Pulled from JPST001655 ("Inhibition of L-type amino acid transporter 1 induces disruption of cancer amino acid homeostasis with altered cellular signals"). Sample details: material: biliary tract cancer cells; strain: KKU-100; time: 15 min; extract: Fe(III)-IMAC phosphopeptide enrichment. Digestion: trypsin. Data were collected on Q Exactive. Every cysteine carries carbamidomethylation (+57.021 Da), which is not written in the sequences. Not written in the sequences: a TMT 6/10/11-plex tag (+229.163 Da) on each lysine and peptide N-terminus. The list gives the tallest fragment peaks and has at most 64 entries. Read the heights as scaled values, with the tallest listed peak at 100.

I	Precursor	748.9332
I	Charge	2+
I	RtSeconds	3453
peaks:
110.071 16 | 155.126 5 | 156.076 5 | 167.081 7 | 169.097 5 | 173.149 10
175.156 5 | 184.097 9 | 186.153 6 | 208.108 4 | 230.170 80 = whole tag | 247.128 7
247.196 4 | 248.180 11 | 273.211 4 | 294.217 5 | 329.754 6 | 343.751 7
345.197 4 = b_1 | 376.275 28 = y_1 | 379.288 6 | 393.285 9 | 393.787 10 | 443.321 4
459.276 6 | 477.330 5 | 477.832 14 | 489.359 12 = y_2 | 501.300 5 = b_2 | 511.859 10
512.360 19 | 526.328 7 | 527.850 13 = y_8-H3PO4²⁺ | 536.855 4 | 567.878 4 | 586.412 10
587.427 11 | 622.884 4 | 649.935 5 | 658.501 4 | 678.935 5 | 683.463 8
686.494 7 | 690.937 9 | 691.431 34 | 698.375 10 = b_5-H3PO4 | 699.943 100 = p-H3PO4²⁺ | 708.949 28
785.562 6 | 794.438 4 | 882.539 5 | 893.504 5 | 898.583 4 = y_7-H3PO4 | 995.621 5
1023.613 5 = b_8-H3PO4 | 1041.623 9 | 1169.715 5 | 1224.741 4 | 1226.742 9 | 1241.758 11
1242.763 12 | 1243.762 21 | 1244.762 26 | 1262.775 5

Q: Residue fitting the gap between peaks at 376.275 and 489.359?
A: Observed 113.084, residue mass 113.084, matched to leucine or isoleucine (L/I).

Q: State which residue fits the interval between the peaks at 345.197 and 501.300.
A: The gap equals 156.103 and corresponds to arginine (R), which has a residue mass of 156.101.

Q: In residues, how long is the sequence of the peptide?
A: 9 amino acid residues.

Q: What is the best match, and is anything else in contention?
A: DRAGS[+79.9663]IVLK (very strong)

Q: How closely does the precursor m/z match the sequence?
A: The m/z calculates to 748.9337, so the error is -0.7 ppm.